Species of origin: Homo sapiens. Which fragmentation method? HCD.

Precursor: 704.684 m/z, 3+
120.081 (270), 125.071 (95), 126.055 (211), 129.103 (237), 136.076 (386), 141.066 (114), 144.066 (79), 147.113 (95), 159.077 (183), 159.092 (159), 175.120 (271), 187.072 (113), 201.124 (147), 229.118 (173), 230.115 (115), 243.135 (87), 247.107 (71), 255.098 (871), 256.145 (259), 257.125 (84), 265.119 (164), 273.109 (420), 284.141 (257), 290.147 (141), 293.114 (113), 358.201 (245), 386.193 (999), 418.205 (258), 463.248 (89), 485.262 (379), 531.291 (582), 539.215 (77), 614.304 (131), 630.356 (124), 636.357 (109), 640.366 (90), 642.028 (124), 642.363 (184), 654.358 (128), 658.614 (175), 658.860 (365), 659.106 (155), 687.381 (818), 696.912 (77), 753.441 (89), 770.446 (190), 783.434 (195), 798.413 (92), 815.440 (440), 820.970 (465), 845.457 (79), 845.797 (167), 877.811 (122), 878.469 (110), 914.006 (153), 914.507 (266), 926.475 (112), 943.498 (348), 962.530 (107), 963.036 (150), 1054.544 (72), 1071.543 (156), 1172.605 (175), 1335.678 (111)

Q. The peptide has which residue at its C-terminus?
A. Arginine, i.e. R.

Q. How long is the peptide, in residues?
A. A total of 17 residues.

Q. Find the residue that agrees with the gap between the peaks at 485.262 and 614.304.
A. The peaks are 129.042 apart, matching glutamate (E) with residue mass 129.043.

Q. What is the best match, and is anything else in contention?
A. {"(+42.01)-TELVEYYTQQQGVLQDR": "very high, 99%"}

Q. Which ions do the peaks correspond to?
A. y1 +R at 175.120; y2 +D at 290.147; y3 +Q at 418.205; y4 +L at 531.291; y5 +V at 630.356; y6 +G at 687.381; y7 +Q at 815.440; y8 +Q at 943.498; y10 +TQ at 1172.605; y11 +Y at 1335.678; b1 +(+42.01)-T at 144.066; b2 +E at 273.109; b3 +L at 386.193; b4 +V at 485.262; b5 +E at 614.304; y7-NH3 at 798.413; y8-NH3 at 926.475; y8-H2O²⁺ at 463.248; b2-H2O at 255.098; a3 at 358.201; internal VE-CO at 201.124; internal VE at 229.118; internal TQ at 230.115; internal EL at 243.135; internal YT-H2O at 247.107; internal QQ at 257.125; internal YT at 265.119; internal EY at 293.114; imm Y at 136.076

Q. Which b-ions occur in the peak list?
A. b1, b2, b3, b4 and b5.

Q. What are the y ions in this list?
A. y1, y2, y3, y4, y5, y6, y7, y8, y10 and y11.

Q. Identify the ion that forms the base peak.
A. m/z 386.193, ion b3, the first 3 residues (TEL), charge 1+.